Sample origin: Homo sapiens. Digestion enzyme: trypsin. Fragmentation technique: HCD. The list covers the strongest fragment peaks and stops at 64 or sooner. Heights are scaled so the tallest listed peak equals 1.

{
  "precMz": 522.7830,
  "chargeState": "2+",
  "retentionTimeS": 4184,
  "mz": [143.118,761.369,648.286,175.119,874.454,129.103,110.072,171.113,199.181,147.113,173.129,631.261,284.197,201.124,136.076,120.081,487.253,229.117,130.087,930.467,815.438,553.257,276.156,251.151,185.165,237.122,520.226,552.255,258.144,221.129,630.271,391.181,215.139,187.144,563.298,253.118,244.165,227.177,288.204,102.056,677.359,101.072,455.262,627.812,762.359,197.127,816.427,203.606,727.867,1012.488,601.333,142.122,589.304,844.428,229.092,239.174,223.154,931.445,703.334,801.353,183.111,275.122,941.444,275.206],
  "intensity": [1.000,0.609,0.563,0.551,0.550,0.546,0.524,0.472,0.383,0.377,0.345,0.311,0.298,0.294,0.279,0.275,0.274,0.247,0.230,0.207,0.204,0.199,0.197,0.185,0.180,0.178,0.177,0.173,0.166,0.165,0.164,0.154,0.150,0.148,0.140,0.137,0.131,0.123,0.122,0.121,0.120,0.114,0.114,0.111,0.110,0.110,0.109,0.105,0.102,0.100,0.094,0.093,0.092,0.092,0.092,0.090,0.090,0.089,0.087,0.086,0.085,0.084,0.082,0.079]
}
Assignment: GILIQEDEK (99%)
Mods: none
Elemental formula: C45H77N11O17
Calculated mass: 1043.5499 Da
Protein: Xin actin-binding repeat-containing protein 2 (XIRP2, A4UGR9)
Taxon: Homo sapiens
Measured neutral mass: 1043.551 Da
Order taken from the database: G1-I2
Interpreted peaks: 147.11 y1, 276.16 y2, 391.18 y3, 520.23 y4, 648.29 y5, 761.37 y6, 874.45 y7, 171.11 b2, 284.20 b3, 129.10 y1-H2O, 130.09 y1-NH3, 258.14 y2-H2O, 630.27 y5-H2O, 631.26 y5-NH3, 143.12 a2, 101.07 Q immonium, 102.06 E immonium